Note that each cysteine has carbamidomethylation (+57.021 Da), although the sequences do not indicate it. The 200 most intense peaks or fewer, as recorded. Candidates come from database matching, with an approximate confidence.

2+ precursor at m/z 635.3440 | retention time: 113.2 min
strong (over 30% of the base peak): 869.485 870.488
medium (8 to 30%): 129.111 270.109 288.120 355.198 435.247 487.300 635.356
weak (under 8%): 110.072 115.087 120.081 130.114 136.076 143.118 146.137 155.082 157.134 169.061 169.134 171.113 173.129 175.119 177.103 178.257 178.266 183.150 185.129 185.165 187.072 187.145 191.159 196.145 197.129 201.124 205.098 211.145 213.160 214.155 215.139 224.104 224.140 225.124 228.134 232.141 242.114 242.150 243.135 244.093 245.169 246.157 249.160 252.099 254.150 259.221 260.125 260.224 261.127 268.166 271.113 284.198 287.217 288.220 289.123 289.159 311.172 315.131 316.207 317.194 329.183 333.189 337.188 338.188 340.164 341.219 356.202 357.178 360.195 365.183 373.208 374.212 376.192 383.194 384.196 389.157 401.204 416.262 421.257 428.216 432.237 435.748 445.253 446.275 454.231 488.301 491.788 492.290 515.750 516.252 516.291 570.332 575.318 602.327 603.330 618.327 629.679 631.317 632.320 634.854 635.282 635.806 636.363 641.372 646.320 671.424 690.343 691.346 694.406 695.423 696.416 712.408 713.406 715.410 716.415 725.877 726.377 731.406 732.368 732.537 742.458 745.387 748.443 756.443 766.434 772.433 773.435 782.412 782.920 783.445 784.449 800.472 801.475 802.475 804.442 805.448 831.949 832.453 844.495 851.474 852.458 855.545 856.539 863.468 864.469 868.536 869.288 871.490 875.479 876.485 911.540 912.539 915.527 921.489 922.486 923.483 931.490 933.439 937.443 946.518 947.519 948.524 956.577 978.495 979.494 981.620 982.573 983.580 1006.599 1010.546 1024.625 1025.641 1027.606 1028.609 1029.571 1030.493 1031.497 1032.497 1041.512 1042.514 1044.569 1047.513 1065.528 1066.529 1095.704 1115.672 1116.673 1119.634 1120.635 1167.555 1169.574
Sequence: EGTIPGIDAGALR 99%
Mods: none; Monoisotopic mass: 1268.6725 Da; Precursor mass error: +0.8 ppm; Matched intensity: 53%; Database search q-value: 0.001; Source protein: Hypothetical conserved membrane protein (RHE_CH00718, Q2KCA2); Location: 510-522; Species: Rhizobium etli; Measured neutral mass: 1268.673 Da; Order not fixed by the main ion series: E1-G2, G10-L12
Peak labels:
| m/z | ion |
|---|---|
| 175.119 | y1 |
| 416.262 | y4 |
| 487.300 | y5 |
| 602.327 | y6 |
| 715.410 | y7 |
| 772.433 | y8 |
| 869.485 | y9 |
| 435.247 | y9++ |
| 982.573 | y10 |
| 491.788 | y10++ |
| 187.072 | b2 |
| 288.120 | b3 |
| 401.204 | b4 |
| 851.474 | y9-H2O |
| 852.458 | y9-NH3 |
| 169.061 | b2-H2O |
| 270.109 | b3-H2O |
| 383.194 | b4-H2O |
| 260.125 | a3 |
| 373.208 | a4 |
| 143.118 | GI-CO internal |
| 155.082 | PG internal |
| 157.134 | AL-CO internal |
| 171.113 | GI internal |
| 183.150 | IP-CO internal |
| 185.129 | AL internal |
| 187.145 | TI-CO internal |
| 197.129 | TI-H2O internal |
| 211.145 | IP internal |
| 215.139 | TI internal |
| 242.150 | GAL internal |
| 244.093 | DAG internal |
| 268.166 | IPG internal |
| 315.131 | DAGA internal |
| 357.178 | GIDA internal |
| 454.231 | PGIDA internal |
| 261.127 | a3 13C |
| 271.113 | b3-H2O 13C |
| 289.123 | b3 13C |
| 374.212 | a4 13C |
| 384.196 | b4-H2O 13C |
| 435.748 | y9++ 13C |
| 488.301 | y5 13C |
| 492.290 | y10++ 13C |
| 603.330 | y6 13C |
| 716.415 | y7 13C |
| 773.435 | y8 13C |
| 870.488 | y9 13C |
| 871.490 | y9 13C2 |
| 983.580 | y10 13C |

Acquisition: The sample derives from Rhizobium etli CFN 42. Comparative proteomics of Rhizobium etli CFN42 grown free-living for 6 h in ammonium-succinate minimal medium versus bacteroids isolated from Phaseolus vulgaris nodules at 18 days post-inoculation. Protein profiles were used to identify condition-specific isoenzymes and to infer transcriptional regulatory networks for each state. Sample details: strain: CFN42; material: free-living cells; setting: free-living culture; time: 6 h growth; medium: minimal medium with ammonium chloride and succinate. Protease used: trypsin. Spectra from LTQ, fragmentation method HCD.